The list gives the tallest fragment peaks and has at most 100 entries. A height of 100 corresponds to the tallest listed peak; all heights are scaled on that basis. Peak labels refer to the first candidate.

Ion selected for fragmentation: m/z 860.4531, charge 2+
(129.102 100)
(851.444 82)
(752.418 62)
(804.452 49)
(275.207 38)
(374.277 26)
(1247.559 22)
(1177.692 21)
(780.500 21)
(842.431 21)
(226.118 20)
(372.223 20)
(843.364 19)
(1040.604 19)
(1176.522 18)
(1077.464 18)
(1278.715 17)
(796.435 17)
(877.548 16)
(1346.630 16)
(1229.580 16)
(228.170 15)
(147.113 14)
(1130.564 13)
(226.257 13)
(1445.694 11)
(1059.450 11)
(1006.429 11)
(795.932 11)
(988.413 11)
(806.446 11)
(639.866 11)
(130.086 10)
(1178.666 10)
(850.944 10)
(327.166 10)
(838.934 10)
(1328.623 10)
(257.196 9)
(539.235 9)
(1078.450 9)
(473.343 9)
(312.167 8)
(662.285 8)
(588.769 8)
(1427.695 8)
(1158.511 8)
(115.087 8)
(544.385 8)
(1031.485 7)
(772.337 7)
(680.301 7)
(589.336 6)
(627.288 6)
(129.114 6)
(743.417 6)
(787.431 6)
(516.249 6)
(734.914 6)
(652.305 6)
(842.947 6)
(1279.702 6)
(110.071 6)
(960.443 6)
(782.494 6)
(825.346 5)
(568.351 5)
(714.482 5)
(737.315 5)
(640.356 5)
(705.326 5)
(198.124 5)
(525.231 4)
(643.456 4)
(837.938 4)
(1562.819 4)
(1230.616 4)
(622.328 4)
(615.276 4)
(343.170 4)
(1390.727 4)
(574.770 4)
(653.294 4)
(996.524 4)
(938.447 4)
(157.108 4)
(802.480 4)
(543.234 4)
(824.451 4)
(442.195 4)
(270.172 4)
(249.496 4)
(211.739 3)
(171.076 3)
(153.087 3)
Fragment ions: 129.102 y(1)-H2O | 851.444 prec-H2O^2 | 752.418 y(13)^2 | 275.207 y(2) | 374.277 y(3) | 1247.559 b(11) | 1177.692 y(10) | 226.118 internal PQ | 843.364 b(7) | 1040.604 y(9) | 1176.522 b(10) | 1077.464 b(9) | 1278.715 y(11) | 796.435 y(14)^2 M+1 | 877.548 y(8) | 1346.630 b(12) | 1229.580 b(11)-H2O | 228.170 internal VK | 147.113 y(1) | 1445.694 b(13) | 1059.450 b(9)-H2O | 1006.429 b(8) | 795.932 y(14)^2 | 988.413 b(8)-H2O | 639.866 y(11)^2 | 130.086 y(1)-NH3 | 327.166 internal PQT | 1328.623 b(12)-H2O | 257.196 y(2)-H2O | 539.235 b(9)^2 | 473.343 y(4) | 662.285 b(6)-H2O | 588.769 b(10)^2 | 1427.695 b(13)-H2O | 1158.511 b(10)-H2O | 544.385 y(5) | 680.301 b(6) | 589.336 y(10)^2 | 627.288 internal PQTHY | 743.417 y(13)-H2O^2 | 787.431 y(14)-NH3^2 | 652.305 a(6) | 110.071 imm H | 825.346 b(7)-H2O | 714.482 y(7) | 198.124 internal PQ-CO | 525.231 b(5)-H2O | 643.456 y(6) | 615.276 b(11)-H2O^2 | 543.234 b(5) | 442.195 b(4)
Shortlist:
* ESPQTHYYAVAVVKK, confident, 99%
PTMs: none
Chemical formula: C79H122N20O23
Share of listed intensity explained: 70%
Bonds covered: 13 of 14
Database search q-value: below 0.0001
Neutral mass: 1718.892 Da

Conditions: Protease: trypsin. Spectrometer: Orbitrap Exploris 480.